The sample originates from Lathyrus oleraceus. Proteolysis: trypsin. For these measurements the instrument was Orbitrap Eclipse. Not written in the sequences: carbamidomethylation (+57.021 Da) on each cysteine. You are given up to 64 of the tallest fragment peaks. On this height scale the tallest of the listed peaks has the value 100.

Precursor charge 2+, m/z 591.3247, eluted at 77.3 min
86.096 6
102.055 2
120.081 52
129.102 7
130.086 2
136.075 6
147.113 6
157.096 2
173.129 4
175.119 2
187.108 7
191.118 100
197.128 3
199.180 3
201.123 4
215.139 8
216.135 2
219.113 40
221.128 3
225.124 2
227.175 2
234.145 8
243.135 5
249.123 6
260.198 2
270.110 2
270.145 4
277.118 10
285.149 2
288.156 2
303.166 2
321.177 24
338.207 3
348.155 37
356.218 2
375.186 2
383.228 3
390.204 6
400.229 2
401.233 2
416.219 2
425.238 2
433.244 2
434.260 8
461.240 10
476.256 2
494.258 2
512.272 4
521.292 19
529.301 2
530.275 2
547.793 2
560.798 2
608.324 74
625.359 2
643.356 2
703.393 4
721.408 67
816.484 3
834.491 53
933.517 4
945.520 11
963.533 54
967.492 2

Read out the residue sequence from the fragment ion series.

The precursor, m/z 591.3247 with charge state 2+, has neutral mass 1180.635 Da.

y series (read from the C-terminus; start 19.018, water plus a proton):
y1 147.113: +128.095 = K
y2 234.145: +87.032 = S
y3 321.177: +87.032 = S
y4 434.260: +113.083 = L/I
y5 521.292: +87.032 = S
y6 608.324: +87.032 = S
y7 721.408: +113.084 = L/I
y8 834.491: +113.083 = L/I
y9 963.533: +129.042 = E
Interval from the last y ion to the full peptide (MH+): 218.11 = a gap that may be A + F (this step gives no order)

b ions: N-terminus first, starting mass one proton (1.007):
b2 219.113: +218.106 = a gap that may be A + F (this step gives no order)
b3 348.155: +129.042 = E
b4 461.240: +113.085 = L/I

Sequence with mass gaps: [218.106]ELLSSLSSK. L is written for L/I.

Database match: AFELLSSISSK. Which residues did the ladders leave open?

218.106 = AF (calculated 218.106)
Total: 1180.634 Da calculated, 1180.635 Da from the precursor.

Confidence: 99%
Peak annotations:
immonium L/I	86.096
immonium E	102.055
immonium F	120.081
y1-H2O	129.102
y1-NH3	130.086
y1	147.113
internal LS-CO	173.129
a2	191.118
internal LL-CO	199.180
internal LS	201.123
internal EL-CO	215.139
y2-H2O	216.135
b2	219.113
internal EL-H2O	225.124
internal LL	227.175
y2	234.145
internal EL	243.135
internal FE-CO	249.123
internal LSS-H2O	270.145
internal FE	277.118
internal LSS	288.156
y3-H2O	303.166
y3	321.177
internal ELL-H2O	338.207
b3	348.155
internal ELL	356.218
internal SSIS	375.186
internal FEL	390.204
a4	433.244
y4	434.260
b4	461.240
y5	521.292
y6	608.324
y7-H2O	703.393
y7	721.408
y8-H2O	816.484
y8	834.491
y9-H2O	945.520
y9	963.533